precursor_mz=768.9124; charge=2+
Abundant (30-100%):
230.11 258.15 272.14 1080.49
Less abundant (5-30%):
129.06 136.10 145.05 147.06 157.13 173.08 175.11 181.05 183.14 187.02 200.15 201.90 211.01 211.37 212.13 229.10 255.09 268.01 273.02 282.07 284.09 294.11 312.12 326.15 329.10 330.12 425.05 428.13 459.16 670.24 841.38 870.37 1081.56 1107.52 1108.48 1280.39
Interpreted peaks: 145.05 -> b_1, 157.13 -> y_1-H2O, 175.11 -> y_1, 230.11 -> a_2, 255.09 -> y_2-NH3, 258.15 -> b_2, 272.14 -> y_2, 312.12 -> b_3-NH3, 329.10 -> b_3, 670.24 -> y_5, 870.37 -> y_7, 1080.49 -> y_9, 1081.56 -> y_9 isotope
Ranking:
- [Carbamidomethyl]-SLAQPLTVPWDPR, 85%
- another sequence or form, 15%
Theoretical neutral mass: 1535.8096 Da | Precursor mass error: +0.4 ppm | Matched intensity: 59% | Backbone bonds with an ion: 8 of 12 | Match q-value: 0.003 | Precursor neutral mass: 1535.810 Da | Residues the ladder does not order: P5-L6, T7-V8, P9-D11

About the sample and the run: The proteins were cleaved with trypsin. Fragmentation technique: HCD. Low-resolution MS/MS; allow 0.5 m/z on fragment masses.